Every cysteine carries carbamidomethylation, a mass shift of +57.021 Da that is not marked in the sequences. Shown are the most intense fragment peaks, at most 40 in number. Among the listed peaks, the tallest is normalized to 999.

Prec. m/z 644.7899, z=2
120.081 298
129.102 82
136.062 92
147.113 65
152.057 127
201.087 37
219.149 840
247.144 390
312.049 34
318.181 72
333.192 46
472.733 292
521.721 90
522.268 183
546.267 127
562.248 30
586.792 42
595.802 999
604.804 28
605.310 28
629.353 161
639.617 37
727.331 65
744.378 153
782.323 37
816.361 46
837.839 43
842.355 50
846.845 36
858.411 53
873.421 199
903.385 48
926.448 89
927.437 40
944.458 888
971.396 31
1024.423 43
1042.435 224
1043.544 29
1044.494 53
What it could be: {"FVAEDARS(ph)WK": "confident, 99%"}
Calculated monoisotopic mass: 1287.5649 Da
Intensity explained: 86%
Neutral mass: 1287.565 Da
Ion assignments: 120.08 -> F immonium; 129.10 -> y1-H2O; 147.11 -> y1; 201.09 -> internal-AE; 219.15 -> a2; 247.14 -> b2; 318.18 -> b3; 333.19 -> y2; 472.73 -> y8-H3PO4++; 521.72 -> y8++; 522.27 -> y9-H3PO4++; 562.25 -> b5; 595.80 -> parent-H3PO4++; 629.35 -> y5-H3PO4; 727.33 -> y5; 744.38 -> y6-H3PO4; 842.36 -> y6; 858.41 -> b8-H3PO4; 873.42 -> y7-H3PO4; 944.46 -> y8-H3PO4; 971.40 -> y7; 1024.42 -> y8-H2O; 1042.44 -> y8; 1044.49 -> b9-H3PO4

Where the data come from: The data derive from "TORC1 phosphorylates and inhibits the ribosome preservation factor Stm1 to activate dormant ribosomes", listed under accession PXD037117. The study covers Saccharomyces cerevisiae and Homo sapiens. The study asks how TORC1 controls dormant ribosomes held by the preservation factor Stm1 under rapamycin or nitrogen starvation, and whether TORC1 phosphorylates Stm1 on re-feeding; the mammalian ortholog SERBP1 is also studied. Conditions of this sample: extract: phosphopeptides (Fe(III)-IMAC enrichment). Tandem mass spectra were obtained on Orbitrap Fusion Lumos.